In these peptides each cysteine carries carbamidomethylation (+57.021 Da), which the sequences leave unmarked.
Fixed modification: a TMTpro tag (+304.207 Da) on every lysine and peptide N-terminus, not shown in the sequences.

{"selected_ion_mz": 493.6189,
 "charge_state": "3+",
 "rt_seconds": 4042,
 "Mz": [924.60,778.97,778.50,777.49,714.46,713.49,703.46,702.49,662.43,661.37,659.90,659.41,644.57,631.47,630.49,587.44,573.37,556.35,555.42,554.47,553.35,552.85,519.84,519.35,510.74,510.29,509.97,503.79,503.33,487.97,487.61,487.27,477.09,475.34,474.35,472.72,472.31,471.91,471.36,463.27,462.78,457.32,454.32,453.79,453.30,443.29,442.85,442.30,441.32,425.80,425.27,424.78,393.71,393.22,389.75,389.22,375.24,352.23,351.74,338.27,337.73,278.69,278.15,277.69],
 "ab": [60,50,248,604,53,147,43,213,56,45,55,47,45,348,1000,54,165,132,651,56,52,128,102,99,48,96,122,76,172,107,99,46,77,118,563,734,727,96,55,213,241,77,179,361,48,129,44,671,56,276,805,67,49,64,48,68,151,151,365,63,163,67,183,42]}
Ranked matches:
1) HLFM(+15.99)GVVSLR - almost certain, 99%
Modified residues: oxidation on M4
Molecular formula: C61[13C]7H112N16[15N]2O16S
Theoretical neutral mass: 1477.8400 Da
Precursor error: -3.5 ppm
Matched intensity: 63%
Observed mass: 1477.835 Da
Stretches of unproven order: S8-R10
Marked peaks: y3 +SLR (375.24), y4 +V (474.35), y5 +V (573.37), y6 +G (630.49), y7 +M(+15.99) (777.49), y7^2 (389.22), y8 +F (924.60), y8^2 (462.78), y9^2 +L (519.35), b1 +H (442.30), b2 +L (555.42), b3 +F (702.49), b3^2 (351.74), b4^2 +M(+15.99) (425.27), b5^2 +G (453.79), b6^2 +V (503.33), b7^2 +V (552.85), y4-NH3 (457.32), y9-H2O^2 (510.29), b2^2 or y5-H2O^2 (278.15), precursor-H2O^3 (487.97), y4 iso1 (475.34), b2 iso1 (556.35), y6 iso1 (631.47), b3 iso1 (703.46), y7 iso1 (778.50)

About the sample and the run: The sample was prepared from Macaca mulatta. Experimental condition: run type: fraction series; material: seminal fluid; mixed conditions: pre-THC, moderate THC, heavy THC and post-discontinuation samples plus pooled reference. Proteins were cut into peptides with trypsin. Mass spectrometer: Orbitrap Fusion. Fragments were measured at unit resolution, so match them within 0.5 m/z.